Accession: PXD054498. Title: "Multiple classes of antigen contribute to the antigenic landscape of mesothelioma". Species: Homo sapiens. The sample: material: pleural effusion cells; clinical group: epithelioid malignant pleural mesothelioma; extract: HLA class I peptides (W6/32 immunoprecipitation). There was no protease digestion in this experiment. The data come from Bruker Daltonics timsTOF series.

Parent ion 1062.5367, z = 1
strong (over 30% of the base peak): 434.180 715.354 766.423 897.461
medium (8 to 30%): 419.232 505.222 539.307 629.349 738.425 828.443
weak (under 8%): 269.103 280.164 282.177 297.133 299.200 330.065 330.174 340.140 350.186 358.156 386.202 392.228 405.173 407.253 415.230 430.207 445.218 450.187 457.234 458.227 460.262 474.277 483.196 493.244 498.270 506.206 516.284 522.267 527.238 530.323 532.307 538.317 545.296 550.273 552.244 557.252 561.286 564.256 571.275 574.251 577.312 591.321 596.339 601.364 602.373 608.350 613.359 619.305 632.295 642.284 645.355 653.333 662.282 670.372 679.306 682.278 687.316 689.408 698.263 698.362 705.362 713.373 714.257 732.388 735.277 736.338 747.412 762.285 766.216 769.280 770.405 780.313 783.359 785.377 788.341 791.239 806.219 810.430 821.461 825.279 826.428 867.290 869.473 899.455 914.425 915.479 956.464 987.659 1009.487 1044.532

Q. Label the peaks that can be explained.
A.
mz,ion
269.103,internal HM
282.177,internal PLA
297.133,y2
340.140,internal AHM
419.232,internal PLAH
434.180,y3
505.222,y4
550.273,internal PLAHM
601.364,a6
629.349,b6
715.354,y6
738.425,a7
766.423,b7
828.443,y7
869.473,a8
897.461,b8
1044.532,precursor-H2O

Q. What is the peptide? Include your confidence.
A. {"SFLPLAHMF": "99%"}